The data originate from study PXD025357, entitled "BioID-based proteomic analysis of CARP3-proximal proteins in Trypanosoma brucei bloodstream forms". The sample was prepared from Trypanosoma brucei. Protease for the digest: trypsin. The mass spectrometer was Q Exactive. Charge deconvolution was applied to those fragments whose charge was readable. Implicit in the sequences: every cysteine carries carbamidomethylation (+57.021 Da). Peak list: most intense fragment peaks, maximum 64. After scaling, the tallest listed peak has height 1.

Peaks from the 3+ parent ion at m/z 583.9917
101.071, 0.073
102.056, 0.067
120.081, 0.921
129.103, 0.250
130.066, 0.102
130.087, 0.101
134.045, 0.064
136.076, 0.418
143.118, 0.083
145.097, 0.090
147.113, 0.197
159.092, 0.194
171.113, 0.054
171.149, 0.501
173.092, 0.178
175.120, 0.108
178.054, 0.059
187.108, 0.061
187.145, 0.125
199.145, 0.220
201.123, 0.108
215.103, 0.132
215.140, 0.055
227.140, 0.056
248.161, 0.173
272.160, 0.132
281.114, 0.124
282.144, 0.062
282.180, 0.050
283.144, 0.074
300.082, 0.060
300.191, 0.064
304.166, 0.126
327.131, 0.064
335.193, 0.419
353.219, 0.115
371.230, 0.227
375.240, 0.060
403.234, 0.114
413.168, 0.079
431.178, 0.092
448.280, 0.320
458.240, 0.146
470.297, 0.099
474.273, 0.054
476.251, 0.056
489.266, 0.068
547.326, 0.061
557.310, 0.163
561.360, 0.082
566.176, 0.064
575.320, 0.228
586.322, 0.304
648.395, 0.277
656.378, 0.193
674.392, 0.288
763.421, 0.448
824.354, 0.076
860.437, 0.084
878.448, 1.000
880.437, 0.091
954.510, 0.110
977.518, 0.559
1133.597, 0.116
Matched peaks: 147.113 = y1 +K | 248.161 = y2 +T | 335.193 = y3 +S | 448.280 = y4 +L | 561.360 = y5 +L | 648.395 = y6 +S | 763.421 = y7 +D | 878.448 = y8 +D | 977.518 = y9 +V | 489.266 = y9++ | 1133.597 = y11 +GV | 199.145 = b2 +VV | 300.191 = b3 +T | 371.230 = b4 +A | 470.297 = b5 +V | 674.392 = b7 +FG | 129.103 = y1-H2O | 130.087 = y1-NH3 | 860.437 = y8-H2O | 282.180 = b3-H2O | 353.219 = b4-H2O | 656.378 = b7-H2O | 171.149 = a2 | 143.118 = int. AV-CO | 145.097 = int. TA-CO | 171.113 = int. AV | 173.092 = int. TA | 187.108 = int. VD-CO | 201.123 = int. VT | 215.103 = int. VD | 272.160 = int. VTA | 304.166 = int. VFG | 403.234 = int. VFGV | 431.178 = int. DDSL | 120.081 = Imm-F
Peptide: VVTAVFGVVDDSLLSTK
Match confidence: near certain, 99%
PTMs: none
Elemental formula: C79H132N18O26
Mass error: -1.6 ppm
Intensity explained: 71%
Backbone bonds with an ion: 15 of 16
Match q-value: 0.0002
Neutral mass: 1748.953 Da
Stretches of unproven order: none